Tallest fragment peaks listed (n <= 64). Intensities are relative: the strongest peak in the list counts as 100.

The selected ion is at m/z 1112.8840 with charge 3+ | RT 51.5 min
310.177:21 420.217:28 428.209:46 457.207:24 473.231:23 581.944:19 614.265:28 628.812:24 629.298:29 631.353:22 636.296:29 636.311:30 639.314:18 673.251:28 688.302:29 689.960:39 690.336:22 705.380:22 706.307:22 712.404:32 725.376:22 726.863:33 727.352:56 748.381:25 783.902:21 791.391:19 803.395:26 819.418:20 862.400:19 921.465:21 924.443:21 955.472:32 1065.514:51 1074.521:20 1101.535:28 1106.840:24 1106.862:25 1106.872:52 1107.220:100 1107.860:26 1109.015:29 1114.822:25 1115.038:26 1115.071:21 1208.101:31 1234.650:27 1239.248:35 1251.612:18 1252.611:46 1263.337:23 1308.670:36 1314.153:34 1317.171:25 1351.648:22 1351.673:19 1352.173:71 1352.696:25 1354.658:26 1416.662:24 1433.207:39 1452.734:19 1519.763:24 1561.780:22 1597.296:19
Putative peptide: QSSGLYSLSSVVSVTSSSQPVTCNVAHPATNTK (confidence 35%)
Neutral mass: 3335.630 Da
Assigned peaks:
- 1107.220: parent-NH3 3+
- 1106.872: parent-H2O 3+
- 726.863: y14 2+
- 636.296: b6
- 420.217: y8 2+
- 628.812: y12 2+
- 473.231: b5
- 706.307: b7-NH3
- 631.353: y6
- 921.465: y9-NH3
- 1452.734: y14

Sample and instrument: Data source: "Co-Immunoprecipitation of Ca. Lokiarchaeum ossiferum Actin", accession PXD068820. The sample was sourced from Candidatus Lokiarchaeum ossiferum. Recorded for this sample: material: formaldehyde-crosslinked cell lysate; treatment: anti-Lokiactin antibody pull-down; extract: immunoprecipitation, on-bead digest. Enzyme: trypsin. Run on timsTOF HT.